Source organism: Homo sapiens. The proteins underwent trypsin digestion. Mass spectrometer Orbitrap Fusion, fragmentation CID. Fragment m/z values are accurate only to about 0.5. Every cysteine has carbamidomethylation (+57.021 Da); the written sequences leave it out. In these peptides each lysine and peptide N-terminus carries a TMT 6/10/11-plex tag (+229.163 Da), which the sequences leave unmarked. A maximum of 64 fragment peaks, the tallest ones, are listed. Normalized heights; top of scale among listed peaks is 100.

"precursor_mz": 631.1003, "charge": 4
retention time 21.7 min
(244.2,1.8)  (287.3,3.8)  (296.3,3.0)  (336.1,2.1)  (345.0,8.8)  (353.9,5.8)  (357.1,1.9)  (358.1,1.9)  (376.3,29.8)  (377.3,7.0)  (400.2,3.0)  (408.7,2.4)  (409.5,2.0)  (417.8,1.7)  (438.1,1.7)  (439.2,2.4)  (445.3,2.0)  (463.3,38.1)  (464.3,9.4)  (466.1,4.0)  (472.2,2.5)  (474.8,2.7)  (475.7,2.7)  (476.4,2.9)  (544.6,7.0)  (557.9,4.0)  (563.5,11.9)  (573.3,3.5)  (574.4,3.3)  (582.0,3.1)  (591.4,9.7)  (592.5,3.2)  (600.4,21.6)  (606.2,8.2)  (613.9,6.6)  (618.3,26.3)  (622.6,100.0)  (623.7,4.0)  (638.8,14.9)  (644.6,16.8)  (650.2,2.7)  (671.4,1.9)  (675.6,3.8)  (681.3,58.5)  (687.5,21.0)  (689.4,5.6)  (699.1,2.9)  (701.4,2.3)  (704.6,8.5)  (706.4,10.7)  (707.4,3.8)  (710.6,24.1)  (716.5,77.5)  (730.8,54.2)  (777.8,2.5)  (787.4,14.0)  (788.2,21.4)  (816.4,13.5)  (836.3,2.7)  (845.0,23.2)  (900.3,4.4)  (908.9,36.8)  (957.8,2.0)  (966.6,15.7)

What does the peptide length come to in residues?
20 residues in total.

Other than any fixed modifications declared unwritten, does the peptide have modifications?
No, there is none to report.

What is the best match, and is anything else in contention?
SLGNVIHPDVVVNGGQDQSK, probability 0.99

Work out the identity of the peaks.
* 376.3 = y1 +K
* 463.3 = y2 +S
* 591.4 = y3 +Q
* 296.3 = y3^2
* 706.4 = y4 +D
* 474.8 = y7^2 +GGQ
* 681.3 = b11^2
* 730.8 = b12^2 +V
* 787.4 = b13^2 +N
* 908.9 = b16^2 +GGQ
* 689.4 = y4-17
* 816.4 = y5-18 or b14^2
* 377.3 = y1 13C
* 464.3 = y2 13C
* 592.5 = y3 13C
* 707.4 = y4 13C

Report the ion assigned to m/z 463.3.
That's y2 at m/z 463.3, in other words the last 2 residues (SK), charge 1+.